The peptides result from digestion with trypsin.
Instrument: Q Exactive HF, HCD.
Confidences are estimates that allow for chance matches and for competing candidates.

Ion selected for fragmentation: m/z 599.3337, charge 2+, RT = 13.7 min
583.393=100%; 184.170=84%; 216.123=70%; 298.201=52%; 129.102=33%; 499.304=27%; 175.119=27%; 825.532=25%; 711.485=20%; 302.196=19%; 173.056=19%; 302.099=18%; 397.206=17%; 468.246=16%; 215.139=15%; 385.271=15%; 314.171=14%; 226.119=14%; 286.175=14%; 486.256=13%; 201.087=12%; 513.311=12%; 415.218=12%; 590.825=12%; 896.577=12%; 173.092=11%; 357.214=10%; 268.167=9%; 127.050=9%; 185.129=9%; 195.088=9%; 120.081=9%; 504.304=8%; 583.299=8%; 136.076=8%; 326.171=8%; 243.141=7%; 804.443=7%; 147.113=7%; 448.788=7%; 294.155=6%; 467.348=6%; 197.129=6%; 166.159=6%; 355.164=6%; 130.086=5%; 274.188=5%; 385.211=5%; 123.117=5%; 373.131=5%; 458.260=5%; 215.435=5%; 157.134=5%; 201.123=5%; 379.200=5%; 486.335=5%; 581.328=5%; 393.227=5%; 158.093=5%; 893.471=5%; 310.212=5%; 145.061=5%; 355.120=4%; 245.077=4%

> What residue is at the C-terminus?
R, arginine.

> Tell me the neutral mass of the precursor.
The expression (m/z − 1.00728) × 2 evaluates to 1196.653 Da.

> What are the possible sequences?
GDEANKPLVVR
Assignment confidence: 0.99
Other possibilities: none

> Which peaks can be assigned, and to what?
a2 145.061, y1-NH3 158.093, b2 173.056, y1 175.119, y2 274.188, b3 302.099, internal PLV 310.212, y8²⁺ 448.788, y9-H2O²⁺ 504.304, y9²⁺ 513.311, y5 583.393, precursor-NH3²⁺ 590.825, y6 711.485, y7 825.532, y8 896.577

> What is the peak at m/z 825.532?
mz=825.532; ion=y7; description=the last 7 residues (NKPLVVR), charge 1+

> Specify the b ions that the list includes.
b2 and b3.

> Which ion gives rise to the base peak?
The ion at m/z 583.393 is y5, corresponding to the last 5 residues (PLVVR), charge 1+.

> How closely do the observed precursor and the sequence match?
Taking 599.3329 as the calculated m/z, the error equals +1.3 ppm.